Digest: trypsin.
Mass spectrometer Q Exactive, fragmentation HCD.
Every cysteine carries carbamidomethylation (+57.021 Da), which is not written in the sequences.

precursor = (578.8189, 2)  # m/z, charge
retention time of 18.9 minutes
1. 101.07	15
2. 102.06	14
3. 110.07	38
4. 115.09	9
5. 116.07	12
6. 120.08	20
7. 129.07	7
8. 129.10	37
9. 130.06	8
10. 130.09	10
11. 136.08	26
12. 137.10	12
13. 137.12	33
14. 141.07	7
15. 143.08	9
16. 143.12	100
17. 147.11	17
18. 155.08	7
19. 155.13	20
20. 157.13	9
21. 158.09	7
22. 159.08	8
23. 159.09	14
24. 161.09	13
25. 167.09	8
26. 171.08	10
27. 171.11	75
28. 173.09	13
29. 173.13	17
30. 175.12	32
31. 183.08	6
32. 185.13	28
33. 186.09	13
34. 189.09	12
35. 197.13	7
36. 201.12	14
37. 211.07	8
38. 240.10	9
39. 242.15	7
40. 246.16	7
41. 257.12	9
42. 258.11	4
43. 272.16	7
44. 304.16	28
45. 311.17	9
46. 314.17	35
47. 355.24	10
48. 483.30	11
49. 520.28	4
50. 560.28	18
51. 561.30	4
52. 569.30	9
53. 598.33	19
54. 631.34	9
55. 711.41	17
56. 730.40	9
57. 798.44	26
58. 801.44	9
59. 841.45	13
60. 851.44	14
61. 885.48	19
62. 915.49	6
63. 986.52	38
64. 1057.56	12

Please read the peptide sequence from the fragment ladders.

The precursor ion (m/z 578.8189, charge 2+) has a neutral mass of 1155.623 Da.

The y series is read from the C-terminus and starts from water plus a proton (19.018):
y1 155.13: +136.11 = K(+8.01)
y3 355.24: +200.11 = a gap that could be L/I + S, or T + V
y4 483.30: +128.06 = Q
y5 598.33: +115.03 = D
y6 711.41: +113.08 = L/I
y7 798.44: +87.03 = S
y8 885.48: +87.04 = S
y9 986.52: +101.04 = T
y10 1057.56: +71.04 = A
Mass difference, last y ion to MH+: 99.07 = V

For the b series, read from the N-terminus and start from a proton (1.007):
b2 171.11: +170.10 = a gap that could be A + V, or G + L/I
b3 272.16: +101.05 = T

Putting the steps together: VATSSLDQ[gap 200.11]K[Label:13C(6)15N(2)]. This is not a full sequence. Leu and Ile weigh the same, so both are written L.

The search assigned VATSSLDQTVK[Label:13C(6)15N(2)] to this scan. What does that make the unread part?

200.11 Da is TV, whose residues add up to 200.116.
Whole peptide: calculated 1155.623 Da, measured 1155.623.

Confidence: 0.99
Peak identities:
101.07 → Imm-Q
137.12 → y1-H2O
143.12 → a2
155.13 → y1
171.11 → b2
272.16 → b3
355.24 → y3
483.30 → y4
520.28 → y10-H2O^2
598.33 → y5
711.41 → y6
798.44 → y7
885.48 → y8
986.52 → y9
1057.56 → y10